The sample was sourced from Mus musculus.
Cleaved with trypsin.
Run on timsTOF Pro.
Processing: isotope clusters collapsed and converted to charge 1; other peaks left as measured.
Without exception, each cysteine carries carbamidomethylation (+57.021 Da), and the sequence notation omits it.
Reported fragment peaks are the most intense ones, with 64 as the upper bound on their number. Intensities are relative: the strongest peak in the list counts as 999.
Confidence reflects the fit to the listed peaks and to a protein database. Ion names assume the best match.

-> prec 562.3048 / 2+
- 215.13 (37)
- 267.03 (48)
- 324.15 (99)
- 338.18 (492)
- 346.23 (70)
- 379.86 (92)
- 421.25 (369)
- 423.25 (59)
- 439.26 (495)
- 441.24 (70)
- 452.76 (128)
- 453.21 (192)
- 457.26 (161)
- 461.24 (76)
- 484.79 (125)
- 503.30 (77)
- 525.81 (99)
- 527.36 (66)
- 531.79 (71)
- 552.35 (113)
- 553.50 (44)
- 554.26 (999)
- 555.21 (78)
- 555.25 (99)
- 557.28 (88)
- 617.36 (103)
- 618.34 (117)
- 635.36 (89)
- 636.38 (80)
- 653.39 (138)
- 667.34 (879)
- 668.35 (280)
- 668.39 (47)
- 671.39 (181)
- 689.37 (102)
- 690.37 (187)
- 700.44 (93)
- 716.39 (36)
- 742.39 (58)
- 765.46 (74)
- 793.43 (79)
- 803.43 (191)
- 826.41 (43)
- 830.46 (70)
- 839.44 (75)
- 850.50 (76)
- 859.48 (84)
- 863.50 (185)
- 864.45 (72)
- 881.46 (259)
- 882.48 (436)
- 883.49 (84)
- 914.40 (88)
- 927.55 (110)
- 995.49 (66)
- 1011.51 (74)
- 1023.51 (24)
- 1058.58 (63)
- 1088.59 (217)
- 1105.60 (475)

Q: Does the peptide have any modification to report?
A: Yes (hydroxyisobutyrylation on K3).

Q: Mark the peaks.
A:
* 338.18 = y2 +YR
* 453.21 = y3 +D
* 554.26 = y4 +T
* 667.34 = y5 +L
* 881.46 = y6 +K[+86.0368]
* 441.24 = y6++
* 457.26 = b3 +ELK[+86.0368]
* 671.39 = b5 +LT
* 864.45 = y6-NH3
* 439.26 = b3-H2O
* 552.35 = b4-H2O
* 653.39 = b5-H2O

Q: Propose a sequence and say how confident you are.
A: ELK[+86.0368]LTDYR
Estimated confidence: 90%

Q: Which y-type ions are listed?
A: y2, y3, y4, y5 and y6.

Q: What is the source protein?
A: Peroxiredoxin-4 (Prdx4, O08807), residues 103 to 110.

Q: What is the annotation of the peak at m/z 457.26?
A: m/z 457.26 is due to b3, that is, the first 3 residues (ELK), charge 1+.

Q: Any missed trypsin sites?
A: No missed sites.